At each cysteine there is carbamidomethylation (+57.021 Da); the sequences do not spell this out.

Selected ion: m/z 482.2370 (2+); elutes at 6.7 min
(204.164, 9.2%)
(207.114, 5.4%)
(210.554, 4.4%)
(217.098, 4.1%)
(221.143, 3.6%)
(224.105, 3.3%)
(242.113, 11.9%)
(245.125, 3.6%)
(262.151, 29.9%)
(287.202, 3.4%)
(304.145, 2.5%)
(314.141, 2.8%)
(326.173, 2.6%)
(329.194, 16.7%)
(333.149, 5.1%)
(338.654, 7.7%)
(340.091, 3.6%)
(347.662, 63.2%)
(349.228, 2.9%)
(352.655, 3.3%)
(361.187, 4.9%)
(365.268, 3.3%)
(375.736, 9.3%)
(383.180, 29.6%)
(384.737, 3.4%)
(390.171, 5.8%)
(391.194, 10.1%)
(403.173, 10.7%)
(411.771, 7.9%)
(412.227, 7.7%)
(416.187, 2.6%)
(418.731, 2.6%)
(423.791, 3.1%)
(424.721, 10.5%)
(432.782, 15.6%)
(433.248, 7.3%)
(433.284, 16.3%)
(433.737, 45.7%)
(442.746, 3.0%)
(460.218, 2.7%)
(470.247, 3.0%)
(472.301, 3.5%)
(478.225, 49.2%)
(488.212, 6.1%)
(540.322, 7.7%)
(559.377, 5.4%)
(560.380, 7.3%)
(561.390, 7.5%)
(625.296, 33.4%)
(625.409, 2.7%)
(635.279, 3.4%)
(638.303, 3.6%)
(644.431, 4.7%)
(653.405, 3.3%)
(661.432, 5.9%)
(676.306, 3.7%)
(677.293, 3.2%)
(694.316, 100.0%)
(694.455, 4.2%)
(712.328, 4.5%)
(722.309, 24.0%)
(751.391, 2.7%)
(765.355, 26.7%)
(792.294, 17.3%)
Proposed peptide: DPLKT[Phospho]PGR, probability 90%
Error: +0.8 ppm
Explained intensity: 10%
Backbone bonds with an ion: 4 of 7
Organism: Homo sapiens
Ion assignments: b3 (326.173) | y3 (329.194) | y7-H3PO4^2 (375.736) | y4-H3PO4 (412.227) | y7^2 (424.721) | prec-H3PO4^2 (433.248) | y5-H3PO4 (540.322) | b5 (635.279) | y5 (638.303) | y6-H3PO4 (653.405) | y6 (751.391)

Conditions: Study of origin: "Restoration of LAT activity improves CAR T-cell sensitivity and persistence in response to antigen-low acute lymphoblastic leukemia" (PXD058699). The sample originates from Homo sapiens. The study asks why CD22BBz CAR T-cells respond poorly to antigen-low leukemia, using SILAC phosphoproteomics. CD22BBz CAR Jurkat cells were co-incubated for 15 minutes with NALM6 cells expressing wild-type or low CD22. Heavy and light CAR-Jurkat cells were mixed per replicate, with label-flip in two of four replicates. Conditions of this sample: strain: Jurkat (CD22BBz CAR clone) co-incubated with NALM6; material: cells; time: 15 min co-incubation; extract: phosphopeptides (TiO2 and Fe-NTA enrichment); fraction: high pH fraction 5. Enzyme used for proteolysis: trypsin. Instrument: Q Exactive HF-X; fragmentation: HCD.